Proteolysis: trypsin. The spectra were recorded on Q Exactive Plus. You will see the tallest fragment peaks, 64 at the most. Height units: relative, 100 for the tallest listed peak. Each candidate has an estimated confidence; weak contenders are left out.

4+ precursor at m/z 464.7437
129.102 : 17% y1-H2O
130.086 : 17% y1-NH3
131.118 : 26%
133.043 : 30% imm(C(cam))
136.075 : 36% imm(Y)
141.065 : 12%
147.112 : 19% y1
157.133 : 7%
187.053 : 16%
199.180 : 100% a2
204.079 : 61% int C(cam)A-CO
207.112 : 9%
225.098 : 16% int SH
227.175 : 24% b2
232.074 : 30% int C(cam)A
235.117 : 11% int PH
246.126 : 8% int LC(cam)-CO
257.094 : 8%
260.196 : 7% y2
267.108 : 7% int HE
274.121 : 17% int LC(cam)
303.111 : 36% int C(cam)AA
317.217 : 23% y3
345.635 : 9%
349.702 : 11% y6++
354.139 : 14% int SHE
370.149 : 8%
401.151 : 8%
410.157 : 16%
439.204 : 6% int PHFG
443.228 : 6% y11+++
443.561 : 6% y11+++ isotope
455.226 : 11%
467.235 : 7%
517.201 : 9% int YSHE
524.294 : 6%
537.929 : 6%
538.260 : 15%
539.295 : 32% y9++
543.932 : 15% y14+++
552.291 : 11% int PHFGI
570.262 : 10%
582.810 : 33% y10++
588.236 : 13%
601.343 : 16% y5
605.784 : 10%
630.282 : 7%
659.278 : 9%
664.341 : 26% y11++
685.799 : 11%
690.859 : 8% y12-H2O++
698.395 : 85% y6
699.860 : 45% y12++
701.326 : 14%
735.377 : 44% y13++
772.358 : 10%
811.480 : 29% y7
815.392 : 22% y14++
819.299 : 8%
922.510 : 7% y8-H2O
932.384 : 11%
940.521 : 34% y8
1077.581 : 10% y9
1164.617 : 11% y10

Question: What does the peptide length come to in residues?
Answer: The peptide is 16 residues long.

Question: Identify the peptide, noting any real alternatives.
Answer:
1. ILC(cam)AAYSHELPHFGIK, almost certain